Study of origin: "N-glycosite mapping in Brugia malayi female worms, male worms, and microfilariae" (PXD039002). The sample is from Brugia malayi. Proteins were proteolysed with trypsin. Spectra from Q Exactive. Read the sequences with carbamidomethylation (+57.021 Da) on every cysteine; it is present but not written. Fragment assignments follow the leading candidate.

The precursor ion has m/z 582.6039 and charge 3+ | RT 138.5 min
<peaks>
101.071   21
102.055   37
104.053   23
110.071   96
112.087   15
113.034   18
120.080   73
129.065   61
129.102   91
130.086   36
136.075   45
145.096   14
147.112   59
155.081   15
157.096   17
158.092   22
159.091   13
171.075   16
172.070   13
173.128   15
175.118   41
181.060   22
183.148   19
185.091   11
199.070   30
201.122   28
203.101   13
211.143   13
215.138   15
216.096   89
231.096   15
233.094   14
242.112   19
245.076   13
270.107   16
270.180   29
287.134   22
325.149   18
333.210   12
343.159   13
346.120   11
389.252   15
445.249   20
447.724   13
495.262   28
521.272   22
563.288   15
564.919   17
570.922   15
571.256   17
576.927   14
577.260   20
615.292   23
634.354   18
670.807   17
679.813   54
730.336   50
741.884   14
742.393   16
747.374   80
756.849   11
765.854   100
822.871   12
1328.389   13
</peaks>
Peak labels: 102.055 E immonium | 104.053 M immonium | 110.071 H immonium | 129.102 y1-H2O | 130.086 y1-NH3 | 147.112 y1 | 199.070 b2-NH3 | 216.096 b2 | 270.107 b3-NH3 | 287.134 b3 | 333.210 y3 | 346.120 internal TED | 521.272 y5 | 576.927 prec-NH3+++ | 577.260 prec-NH3+++ isotope | 615.292 y11++ | 634.354 y6 | 670.807 y12-H2O++ | 679.813 y12++ | 730.336 y13++ | 756.849 y14-H2O++ | 765.854 y14++ | 822.871 y15++
Candidate: TNATEDDLDHLGMSVK
Assignment confidence: 0.99
Other possibilities: -
Mods: none; Calculated monoisotopic mass: 1744.7938 Da; Intensity explained: 49%; Bonds covered: 9 of 15; Taxon: Brugia malayi; Neutral mass: 1744.790 Da; Residues whose order the peaks leave open: D6-H10, G12-M13, S14-V15